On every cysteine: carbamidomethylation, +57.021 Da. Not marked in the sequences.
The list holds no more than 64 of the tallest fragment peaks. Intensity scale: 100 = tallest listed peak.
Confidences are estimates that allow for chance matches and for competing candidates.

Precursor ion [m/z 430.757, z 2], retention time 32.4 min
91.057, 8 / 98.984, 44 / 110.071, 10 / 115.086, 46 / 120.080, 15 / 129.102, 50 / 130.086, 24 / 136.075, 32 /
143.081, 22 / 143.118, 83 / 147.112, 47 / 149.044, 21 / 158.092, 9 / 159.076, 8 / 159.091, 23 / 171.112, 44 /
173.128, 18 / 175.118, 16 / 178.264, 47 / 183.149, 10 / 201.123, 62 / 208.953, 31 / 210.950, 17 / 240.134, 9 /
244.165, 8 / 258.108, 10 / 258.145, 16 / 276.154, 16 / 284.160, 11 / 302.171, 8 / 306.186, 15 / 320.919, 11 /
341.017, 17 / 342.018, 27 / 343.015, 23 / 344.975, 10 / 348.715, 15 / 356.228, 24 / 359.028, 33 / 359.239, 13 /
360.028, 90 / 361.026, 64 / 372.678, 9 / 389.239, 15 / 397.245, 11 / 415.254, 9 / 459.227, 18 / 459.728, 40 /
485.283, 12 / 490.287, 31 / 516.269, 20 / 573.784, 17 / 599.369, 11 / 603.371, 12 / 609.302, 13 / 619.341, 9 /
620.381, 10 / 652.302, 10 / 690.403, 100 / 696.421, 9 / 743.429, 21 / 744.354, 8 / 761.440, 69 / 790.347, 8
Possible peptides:
1) VASLTLEK | 99%
Elemental formula: C38H69N9O13; Share of listed intensity explained: 36%; Backbone bonds with an ion: 7 of 7; From protein: G protein regulated inducer of neurite outgrowth 1 (GPRIN1, A0A096NAL5); Position in protein: 711-718; Residues whose order the peaks leave open: none
Peaks accounted for:
y1: 147.112
y2: 276.154
y3: 389.239
y4: 490.287
y5: 603.371
y6: 690.403
y7: 761.440
b2: 171.112
b3: 258.145
y1-H2O: 129.102
y1-NH3: 130.086
y7-H2O: 743.429
b3-H2O: 240.134
a2: 143.118
int SLT-H2O: 284.160
int SLT: 302.171
int SLTL: 415.254

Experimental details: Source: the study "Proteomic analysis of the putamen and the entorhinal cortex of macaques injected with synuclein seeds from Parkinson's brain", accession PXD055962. Recorded for this sample: organism: Papio (baboon). The protease used was trypsin. Measured on Orbitrap Fusion Lumos (HCD).